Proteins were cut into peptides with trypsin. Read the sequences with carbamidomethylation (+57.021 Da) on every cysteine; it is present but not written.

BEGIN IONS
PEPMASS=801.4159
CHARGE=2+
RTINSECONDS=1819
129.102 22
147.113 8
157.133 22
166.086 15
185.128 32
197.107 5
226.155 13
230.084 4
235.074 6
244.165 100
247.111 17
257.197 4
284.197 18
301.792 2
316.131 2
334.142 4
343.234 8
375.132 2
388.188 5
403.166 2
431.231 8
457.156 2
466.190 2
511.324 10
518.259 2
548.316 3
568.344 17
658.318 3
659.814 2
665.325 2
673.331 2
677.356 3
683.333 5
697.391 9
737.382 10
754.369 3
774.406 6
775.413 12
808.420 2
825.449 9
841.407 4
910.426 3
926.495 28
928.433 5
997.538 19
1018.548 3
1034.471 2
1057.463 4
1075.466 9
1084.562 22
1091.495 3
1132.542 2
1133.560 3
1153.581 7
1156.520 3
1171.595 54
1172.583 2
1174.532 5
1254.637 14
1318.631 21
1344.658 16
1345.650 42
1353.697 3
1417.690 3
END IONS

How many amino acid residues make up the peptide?
16 residues long.

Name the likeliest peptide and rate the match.
AIVM(ox)SSATQEGPAVPK (99%)

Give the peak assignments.
- y2, 244.165
- y12, 1171.595
- b2, 185.128
- y9, 926.495
- y11, 1084.562
- a2, 157.133
- y1-H2O, 129.102
- y13, 1318.631
- y10, 997.538
- b3, 284.197
- y6, 568.344
- internal VM(ox), 247.111
- y13-CH4SO, 1254.637
- y2-H2O, 226.155
- y5, 511.324
- y7, 697.391
- y8, 825.449
- y1, 147.113
- y3, 343.234
- b4, 431.231
- y12-H2O, 1153.581
- internal M(ox)S, 235.074
- internal VM(ox)S, 334.142
- y14, 1417.690
- b11, 1091.495
- y14-CH4SO, 1353.697
- b7-H2O, 658.318
- b5, 518.259
- y8-NH3, 808.420
- internal VM(ox)S-H2O, 316.131
- b10, 1034.471
- y13 2+, 659.814

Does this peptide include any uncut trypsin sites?
Zero.